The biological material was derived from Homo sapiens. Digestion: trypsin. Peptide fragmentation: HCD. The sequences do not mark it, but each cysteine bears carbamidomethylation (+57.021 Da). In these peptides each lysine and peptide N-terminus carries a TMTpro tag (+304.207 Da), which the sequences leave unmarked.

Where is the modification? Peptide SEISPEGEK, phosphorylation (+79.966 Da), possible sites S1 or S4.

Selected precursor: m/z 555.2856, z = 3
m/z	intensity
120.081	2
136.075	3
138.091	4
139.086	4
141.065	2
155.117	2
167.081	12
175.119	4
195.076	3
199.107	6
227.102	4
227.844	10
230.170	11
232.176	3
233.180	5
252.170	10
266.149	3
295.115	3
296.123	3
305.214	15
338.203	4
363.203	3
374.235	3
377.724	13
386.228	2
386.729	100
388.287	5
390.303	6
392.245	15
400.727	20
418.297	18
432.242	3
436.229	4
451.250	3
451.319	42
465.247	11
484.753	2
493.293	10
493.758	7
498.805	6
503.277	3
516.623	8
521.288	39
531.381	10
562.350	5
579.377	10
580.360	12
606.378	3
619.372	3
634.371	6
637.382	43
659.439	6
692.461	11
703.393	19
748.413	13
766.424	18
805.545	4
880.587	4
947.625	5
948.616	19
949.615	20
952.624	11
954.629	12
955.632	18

Modification site S4, peptide SEIS[Phospho]PEGEK. S4, not S1, is consistent with b1 at 392.245, b2 at 521.288 and b3 at 634.371.

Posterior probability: 99%
Annotation: y1 451.319 | y2 580.360 | y3 637.382 | y4 766.424 | y5(2+) 432.242 | b1 392.245 | b2 521.288 | b3 634.371 | y2-H2O 562.350 | y3-H2O 619.372 | y4-H2O 748.413 | b2-H2O 503.277 | b4-H3PO4 703.393 | a2 493.293 | a3 606.378 | tag ion 305.214